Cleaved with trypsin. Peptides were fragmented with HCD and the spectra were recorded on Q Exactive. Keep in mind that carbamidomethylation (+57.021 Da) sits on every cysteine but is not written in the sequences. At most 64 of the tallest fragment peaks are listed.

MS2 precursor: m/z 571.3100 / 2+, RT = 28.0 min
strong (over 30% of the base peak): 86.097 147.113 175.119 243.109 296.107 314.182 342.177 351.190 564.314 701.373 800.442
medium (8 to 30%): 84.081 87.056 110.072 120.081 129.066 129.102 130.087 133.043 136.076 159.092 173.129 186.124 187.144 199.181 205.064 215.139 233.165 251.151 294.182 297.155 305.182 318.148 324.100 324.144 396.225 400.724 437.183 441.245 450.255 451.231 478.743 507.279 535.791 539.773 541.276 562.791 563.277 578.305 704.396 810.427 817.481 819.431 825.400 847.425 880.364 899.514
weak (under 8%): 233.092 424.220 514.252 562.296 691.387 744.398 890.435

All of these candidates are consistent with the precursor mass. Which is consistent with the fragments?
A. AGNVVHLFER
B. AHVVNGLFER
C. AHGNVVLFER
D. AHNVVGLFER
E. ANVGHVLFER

Answer: A, AGNVVHLFER.

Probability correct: 99%
Matched peaks: y5 = 701.373, b3 = 243.109, y6 = 800.442, immonium L/I = 86.097, a4 = 314.182, b4 = 342.177, y4 = 564.314, y1 = 175.119, y5++ = 351.190, immonium F = 120.081, y3 = 451.231, immonium H = 110.072, y9++ = 535.791, immonium N = 87.056, y6++ = 400.724, prec-NH3++ = 562.791, y7 = 899.514, internal HL = 251.151, b5 = 441.245, b2 = 129.066, y7++ = 450.255, y8++ = 507.279, b6 = 578.305, b7 = 691.387, b5-NH3 = 424.220